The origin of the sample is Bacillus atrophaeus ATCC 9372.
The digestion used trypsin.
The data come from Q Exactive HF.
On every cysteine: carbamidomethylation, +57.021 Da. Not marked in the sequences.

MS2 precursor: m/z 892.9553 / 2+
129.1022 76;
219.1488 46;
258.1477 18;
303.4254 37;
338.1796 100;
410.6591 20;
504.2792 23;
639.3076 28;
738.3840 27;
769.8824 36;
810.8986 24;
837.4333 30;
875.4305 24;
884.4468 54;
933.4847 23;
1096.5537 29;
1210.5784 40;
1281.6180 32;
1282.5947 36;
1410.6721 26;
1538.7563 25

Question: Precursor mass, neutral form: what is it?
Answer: 1783.896 Da, from (m/z − 1.00728) × 2.

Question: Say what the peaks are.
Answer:
219.15	a2
338.18	y2
504.28	b4
639.31	y5
738.38	y6
769.88	y13²⁺
810.90	y14-NH3²⁺
837.43	y7
884.45	prec-NH3²⁺
1096.55	y9
1210.58	y10
1281.62	y11
1410.67	y12
1538.76	y13

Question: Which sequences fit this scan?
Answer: FVKEANCVVVSVDYR (0.99)

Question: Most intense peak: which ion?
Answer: Ion: y2. m/z: 338.1796. Corresponds to the last 2 residues (YR), charge 1+.

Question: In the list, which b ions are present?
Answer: b4.